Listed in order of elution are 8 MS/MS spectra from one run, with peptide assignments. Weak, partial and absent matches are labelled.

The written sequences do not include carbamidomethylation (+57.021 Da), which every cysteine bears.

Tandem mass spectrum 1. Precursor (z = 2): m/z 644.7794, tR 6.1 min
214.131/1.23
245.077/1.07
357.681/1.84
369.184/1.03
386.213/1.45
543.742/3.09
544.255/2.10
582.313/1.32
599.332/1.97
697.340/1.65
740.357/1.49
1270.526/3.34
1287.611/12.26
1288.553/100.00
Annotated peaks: no ion series assigned
Peptide: no confident match

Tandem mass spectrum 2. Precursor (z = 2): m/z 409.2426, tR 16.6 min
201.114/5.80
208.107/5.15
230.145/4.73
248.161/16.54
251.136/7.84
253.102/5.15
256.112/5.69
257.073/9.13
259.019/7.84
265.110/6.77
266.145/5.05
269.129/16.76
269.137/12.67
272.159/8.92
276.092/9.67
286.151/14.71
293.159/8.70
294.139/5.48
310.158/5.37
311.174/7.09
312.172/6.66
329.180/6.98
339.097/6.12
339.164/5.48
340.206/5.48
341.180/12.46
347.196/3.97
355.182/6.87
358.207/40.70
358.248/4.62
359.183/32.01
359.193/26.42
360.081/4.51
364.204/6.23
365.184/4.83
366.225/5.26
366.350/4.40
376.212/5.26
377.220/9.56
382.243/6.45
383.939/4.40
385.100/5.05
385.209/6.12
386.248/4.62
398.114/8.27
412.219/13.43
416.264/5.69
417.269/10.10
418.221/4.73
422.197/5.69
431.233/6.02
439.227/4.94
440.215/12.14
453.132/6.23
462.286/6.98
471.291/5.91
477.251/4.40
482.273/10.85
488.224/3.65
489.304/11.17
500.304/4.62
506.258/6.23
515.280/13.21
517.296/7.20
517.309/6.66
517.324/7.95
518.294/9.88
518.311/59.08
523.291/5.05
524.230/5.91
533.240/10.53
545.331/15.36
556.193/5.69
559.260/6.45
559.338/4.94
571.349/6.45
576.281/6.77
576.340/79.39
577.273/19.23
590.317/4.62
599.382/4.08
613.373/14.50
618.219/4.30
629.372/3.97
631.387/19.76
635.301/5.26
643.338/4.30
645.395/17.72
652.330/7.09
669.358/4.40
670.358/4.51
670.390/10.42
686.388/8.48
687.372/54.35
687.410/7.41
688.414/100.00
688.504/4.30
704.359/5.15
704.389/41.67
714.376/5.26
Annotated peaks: 248.161 y2, 311.174 b3-H2O, 329.180 b3, 358.207 y3-H2O, 359.193 y3-NH3, 471.291 y4-H2O, 489.304 y4, 576.340 y5, 686.388 y6-H2O, 687.372 y6-NH3, 704.389 y6
Peptide: LQSLQTK
Est. probability: 0.45

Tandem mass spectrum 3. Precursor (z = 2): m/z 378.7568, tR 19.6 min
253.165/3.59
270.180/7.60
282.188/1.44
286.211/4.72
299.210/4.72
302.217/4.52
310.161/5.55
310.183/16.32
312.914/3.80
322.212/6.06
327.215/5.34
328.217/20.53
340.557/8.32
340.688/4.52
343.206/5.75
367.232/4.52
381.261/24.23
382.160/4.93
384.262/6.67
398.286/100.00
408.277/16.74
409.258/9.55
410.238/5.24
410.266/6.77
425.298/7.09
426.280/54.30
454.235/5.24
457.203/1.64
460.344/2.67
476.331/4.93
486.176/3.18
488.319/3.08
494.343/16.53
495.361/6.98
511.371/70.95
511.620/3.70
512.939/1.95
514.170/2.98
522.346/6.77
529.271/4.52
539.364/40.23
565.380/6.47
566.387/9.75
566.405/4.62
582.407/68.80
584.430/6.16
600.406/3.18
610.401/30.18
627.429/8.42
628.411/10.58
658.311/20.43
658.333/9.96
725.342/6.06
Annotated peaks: 253.165 b2-NH3, 270.180 internal LGV, 310.183 b3-NH3, 327.215 b3, 398.286 a4, 409.258 b4-NH3, 426.280 b4, 511.371 a5, 539.364 b5, 582.407 a6, 600.406 y6, 610.401 b6
Peptide: RLGVLAK
Est. probability: 0.80

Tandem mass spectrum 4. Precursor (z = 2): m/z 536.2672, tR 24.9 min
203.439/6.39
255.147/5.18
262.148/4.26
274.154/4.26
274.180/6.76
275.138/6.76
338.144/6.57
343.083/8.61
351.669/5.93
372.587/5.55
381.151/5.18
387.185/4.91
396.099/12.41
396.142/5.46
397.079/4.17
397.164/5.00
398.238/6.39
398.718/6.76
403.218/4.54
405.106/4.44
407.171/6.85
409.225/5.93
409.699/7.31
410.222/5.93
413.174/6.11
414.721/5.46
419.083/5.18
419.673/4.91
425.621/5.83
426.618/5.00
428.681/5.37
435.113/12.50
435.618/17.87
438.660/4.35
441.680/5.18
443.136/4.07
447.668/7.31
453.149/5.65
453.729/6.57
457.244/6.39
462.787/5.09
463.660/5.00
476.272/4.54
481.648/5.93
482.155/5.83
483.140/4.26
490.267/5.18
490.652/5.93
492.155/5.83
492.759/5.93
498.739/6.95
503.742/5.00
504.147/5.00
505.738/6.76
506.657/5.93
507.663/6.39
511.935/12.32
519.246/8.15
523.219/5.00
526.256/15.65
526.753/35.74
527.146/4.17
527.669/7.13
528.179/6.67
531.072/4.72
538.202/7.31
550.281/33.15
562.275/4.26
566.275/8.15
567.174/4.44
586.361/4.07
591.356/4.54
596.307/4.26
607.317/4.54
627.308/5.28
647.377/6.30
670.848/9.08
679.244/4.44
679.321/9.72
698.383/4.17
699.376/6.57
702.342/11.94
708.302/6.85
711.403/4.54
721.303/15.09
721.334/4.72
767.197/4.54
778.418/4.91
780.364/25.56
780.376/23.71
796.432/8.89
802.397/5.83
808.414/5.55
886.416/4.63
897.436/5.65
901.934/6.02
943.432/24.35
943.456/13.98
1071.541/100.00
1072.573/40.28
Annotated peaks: 255.147 y2-NH3, 274.154 b2-H2O, 275.138 b2-NH3, 403.218 y3, 550.281 y4, 679.321 y5, 780.376 y6, 943.432 y7
Peptide: KYTEFMPR
Est. probability: 0.90
Explained intensity: 13%
Bond coverage: 5 of 7
Organism: Caulobacter vibrioides
Order taken from the database: M6-R8

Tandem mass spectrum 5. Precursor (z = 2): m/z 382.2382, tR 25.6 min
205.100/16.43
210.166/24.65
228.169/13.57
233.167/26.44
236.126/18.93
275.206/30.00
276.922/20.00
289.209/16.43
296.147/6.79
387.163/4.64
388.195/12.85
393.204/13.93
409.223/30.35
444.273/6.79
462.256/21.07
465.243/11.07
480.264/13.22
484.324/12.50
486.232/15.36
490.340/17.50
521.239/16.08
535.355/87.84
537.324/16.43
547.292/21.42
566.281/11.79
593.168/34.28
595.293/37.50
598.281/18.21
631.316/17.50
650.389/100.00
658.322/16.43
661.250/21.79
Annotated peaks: no ion series assigned
Peptide: unknown

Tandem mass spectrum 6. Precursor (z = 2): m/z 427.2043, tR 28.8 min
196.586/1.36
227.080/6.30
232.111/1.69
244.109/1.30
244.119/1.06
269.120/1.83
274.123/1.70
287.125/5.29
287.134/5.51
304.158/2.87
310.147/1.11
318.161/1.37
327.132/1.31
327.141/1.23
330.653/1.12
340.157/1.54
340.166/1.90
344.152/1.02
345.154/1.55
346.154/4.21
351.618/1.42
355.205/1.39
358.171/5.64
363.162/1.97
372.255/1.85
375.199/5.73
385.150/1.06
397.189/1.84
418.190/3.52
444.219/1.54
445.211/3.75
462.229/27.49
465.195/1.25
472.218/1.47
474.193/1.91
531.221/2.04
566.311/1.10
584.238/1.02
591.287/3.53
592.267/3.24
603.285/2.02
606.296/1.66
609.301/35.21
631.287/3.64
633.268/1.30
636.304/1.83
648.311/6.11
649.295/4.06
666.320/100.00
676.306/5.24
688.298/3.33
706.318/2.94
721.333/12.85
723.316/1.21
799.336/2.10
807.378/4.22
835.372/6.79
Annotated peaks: no ion series assigned
Peptide: none found

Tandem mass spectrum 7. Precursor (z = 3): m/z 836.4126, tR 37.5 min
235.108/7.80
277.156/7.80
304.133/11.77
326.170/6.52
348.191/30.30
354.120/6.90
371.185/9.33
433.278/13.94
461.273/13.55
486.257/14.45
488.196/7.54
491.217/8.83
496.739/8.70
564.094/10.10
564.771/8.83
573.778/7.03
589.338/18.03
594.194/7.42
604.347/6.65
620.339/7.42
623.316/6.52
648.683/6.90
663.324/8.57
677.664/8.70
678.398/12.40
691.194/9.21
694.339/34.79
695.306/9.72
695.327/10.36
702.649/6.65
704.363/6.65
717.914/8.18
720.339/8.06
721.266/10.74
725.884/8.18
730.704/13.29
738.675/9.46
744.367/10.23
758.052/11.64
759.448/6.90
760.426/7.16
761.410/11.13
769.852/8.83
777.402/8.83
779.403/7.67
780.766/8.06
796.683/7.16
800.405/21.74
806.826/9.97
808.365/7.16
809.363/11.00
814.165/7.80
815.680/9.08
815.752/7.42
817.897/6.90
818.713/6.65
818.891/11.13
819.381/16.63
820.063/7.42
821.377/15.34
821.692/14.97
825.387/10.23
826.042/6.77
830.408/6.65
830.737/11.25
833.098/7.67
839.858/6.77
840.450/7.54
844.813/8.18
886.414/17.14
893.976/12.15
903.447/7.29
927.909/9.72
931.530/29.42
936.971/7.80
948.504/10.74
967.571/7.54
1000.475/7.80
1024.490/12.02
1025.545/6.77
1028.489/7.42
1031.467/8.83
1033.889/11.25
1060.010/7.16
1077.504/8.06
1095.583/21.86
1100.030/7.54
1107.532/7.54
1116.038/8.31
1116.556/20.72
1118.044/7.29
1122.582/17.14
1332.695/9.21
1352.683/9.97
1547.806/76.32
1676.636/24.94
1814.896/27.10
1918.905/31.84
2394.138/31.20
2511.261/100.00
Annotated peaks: no ion series assigned
Peptide: unassigned

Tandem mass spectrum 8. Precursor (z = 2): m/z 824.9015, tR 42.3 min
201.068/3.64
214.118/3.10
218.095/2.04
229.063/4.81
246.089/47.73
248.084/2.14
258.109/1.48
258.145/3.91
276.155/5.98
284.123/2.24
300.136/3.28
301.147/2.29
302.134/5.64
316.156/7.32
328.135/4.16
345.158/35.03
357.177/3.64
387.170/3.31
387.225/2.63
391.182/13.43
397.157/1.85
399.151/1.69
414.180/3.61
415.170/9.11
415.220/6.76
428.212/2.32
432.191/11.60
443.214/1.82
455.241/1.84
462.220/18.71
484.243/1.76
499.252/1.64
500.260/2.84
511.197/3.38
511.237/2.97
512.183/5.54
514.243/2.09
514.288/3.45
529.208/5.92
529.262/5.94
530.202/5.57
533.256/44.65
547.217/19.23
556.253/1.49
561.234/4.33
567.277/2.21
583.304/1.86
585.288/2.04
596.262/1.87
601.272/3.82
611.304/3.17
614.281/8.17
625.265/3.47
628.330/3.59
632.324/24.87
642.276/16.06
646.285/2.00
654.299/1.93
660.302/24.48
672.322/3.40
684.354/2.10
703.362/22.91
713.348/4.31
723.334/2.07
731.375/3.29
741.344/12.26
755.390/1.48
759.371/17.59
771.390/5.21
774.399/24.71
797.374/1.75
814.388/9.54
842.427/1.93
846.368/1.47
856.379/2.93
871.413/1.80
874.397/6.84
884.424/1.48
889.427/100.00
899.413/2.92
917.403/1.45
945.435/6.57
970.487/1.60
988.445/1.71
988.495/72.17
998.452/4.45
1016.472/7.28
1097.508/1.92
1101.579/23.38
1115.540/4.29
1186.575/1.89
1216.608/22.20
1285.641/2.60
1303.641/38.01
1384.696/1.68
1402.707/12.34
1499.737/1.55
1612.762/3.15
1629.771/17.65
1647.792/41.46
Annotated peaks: no ion series assigned
Peptide: unknown

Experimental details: The sample derives from Caulobacter vibrioides NA1000. Sample details: strain: NA1000; material: whole cells. The proteins were cleaved with trypsin. MS/MS acquired on timsTOF Pro.